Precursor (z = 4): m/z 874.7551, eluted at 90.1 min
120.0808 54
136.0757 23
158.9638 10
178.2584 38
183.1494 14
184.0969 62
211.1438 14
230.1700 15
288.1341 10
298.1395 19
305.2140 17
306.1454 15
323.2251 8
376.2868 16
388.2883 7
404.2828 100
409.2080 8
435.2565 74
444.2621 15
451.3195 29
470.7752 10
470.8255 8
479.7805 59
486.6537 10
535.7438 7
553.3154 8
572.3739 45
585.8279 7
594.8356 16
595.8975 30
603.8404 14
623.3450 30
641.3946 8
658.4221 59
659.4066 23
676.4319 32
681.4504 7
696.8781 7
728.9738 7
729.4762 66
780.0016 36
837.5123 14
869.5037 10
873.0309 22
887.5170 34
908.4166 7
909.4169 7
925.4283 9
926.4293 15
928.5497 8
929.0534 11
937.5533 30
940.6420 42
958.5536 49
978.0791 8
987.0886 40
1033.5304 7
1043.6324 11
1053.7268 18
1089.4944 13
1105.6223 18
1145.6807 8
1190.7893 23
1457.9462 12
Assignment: (tmtpro)-VPASK(succ)AFTGFIVEADTPGIHIGK(tmtpro)K(tmtpro) (90%)
Modified residues: a TMTpro tag on the N-terminus, succinylation on K5, a TMTpro tag on K23 and a TMTpro tag on K24; Elemental formula: C143[13C]21H262N32[15N]6O44; Monoisotopic mass: 3494.9959 Da; Source protein: Medium-chain specific acyl-CoA dehydrogenase, mitochondrial (Acadm, P45952); Protein's organism: Mus musculus; Observed mass: 3494.991 Da; Order taken from the database: P2-A3, G9-F10, P17-I19, G22-K23
Fragment assignments: 120.0808 Imm-F, 288.1341 int FTG-H2O, 305.2140 tag ion, 306.1454 int FTG, 376.2868 a1, 404.2828 b1, 435.2565 b5-H2O 2+, 444.2621 b5 2+, 451.3195 y1, 470.7752 b6-H2O 2+, 470.8255 y3 2+, 479.7805 b6 2+, 486.6537 y8 3+, 553.3154 b7 2+, 572.3739 b3, 594.8356 b8-H2O 2+, 595.8975 y5 2+, 603.8404 b8 2+, 623.3450 b9-H2O 2+, 641.3946 b4-H2O, 659.4066 b4, 696.8781 b10-H2O 2+, 729.4762 y8 2+, 780.0016 y9 2+, 837.5123 y10 2+, 869.5037 b5-H2O, 873.0309 y11 2+, 887.5170 b5, 928.5497 y12-H2O 2+, 929.0534 y12-H2O 2+ M+1, 937.5533 y12 2+, 940.6420 y3, 958.5536 b6, 978.0791 y13-H2O 2+, 987.0886 y13 2+, 1043.6324 y14 2+, 1053.7268 y4, 1105.6223 b7, 1145.6807 y16 2+, 1190.7893 y5, 1457.9462 y8

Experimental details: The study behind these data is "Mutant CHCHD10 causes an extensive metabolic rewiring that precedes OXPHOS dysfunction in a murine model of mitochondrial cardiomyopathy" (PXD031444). Sample organism: Mus musculus. Enzymatic digestion was performed using trypsin. How were the spectra acquired? On Orbitrap Fusion Lumos, using HCD.